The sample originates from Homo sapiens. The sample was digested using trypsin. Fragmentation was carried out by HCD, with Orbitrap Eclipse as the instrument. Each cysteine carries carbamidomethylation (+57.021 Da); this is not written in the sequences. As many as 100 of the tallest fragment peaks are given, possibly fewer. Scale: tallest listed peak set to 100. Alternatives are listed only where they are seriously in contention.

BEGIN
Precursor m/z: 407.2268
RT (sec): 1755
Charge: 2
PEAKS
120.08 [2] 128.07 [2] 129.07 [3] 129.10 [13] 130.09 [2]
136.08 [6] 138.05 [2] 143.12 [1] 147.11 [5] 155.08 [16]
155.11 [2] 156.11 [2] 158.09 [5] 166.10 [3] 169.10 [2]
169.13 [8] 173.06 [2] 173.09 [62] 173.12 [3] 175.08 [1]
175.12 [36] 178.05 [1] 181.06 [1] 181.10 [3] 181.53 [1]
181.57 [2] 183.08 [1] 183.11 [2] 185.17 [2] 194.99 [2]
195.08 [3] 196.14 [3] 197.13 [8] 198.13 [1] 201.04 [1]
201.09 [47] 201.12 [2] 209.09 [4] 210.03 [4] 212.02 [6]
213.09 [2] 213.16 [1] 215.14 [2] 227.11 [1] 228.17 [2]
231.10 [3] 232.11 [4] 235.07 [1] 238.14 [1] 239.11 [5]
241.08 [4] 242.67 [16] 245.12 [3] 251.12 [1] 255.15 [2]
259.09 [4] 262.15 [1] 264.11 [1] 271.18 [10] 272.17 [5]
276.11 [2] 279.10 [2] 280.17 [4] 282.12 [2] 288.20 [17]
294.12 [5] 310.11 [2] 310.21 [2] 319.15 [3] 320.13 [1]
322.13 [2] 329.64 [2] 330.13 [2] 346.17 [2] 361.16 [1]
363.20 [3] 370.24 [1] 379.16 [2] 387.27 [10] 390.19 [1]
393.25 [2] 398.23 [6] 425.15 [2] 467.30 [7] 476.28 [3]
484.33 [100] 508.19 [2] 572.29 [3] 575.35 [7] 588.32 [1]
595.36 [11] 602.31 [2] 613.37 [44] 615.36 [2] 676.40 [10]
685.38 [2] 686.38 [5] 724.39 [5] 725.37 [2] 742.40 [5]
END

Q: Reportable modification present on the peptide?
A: No, none.

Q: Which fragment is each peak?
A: 175.12 [y1 +R] | 288.20 [y2 +L] | 387.27 [y3 +V] | 484.33 [y4 +P] | 242.67 [y4^2+] | 613.37 [y5 +E] | 742.40 [y6 +E] | 201.09 [b2 +AE] | 330.13 [b3 +E] | 158.09 [y1-NH3] | 271.18 [y2-NH3] | 370.24 [y3-NH3] | 467.30 [y4-NH3] | 595.36 [y5-H2O] | 724.39 [y6-H2O] | 183.08 [b2-H2O] | 173.09 [a2] | 169.13 [internal PV-CO] | 185.17 [internal VL-CO] | 197.13 [internal PV] | 213.16 [internal VL] | 231.10 [internal EE-CO] | 241.08 [internal EE-H2O] | 259.09 [internal EE] | 310.21 [internal PVL]

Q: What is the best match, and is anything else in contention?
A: AEEPVLR (99%)

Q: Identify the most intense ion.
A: The ion y4 accounts for m/z 484.33: the last 4 residues (PVLR), charge 1+.

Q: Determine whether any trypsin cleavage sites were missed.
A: No site was missed.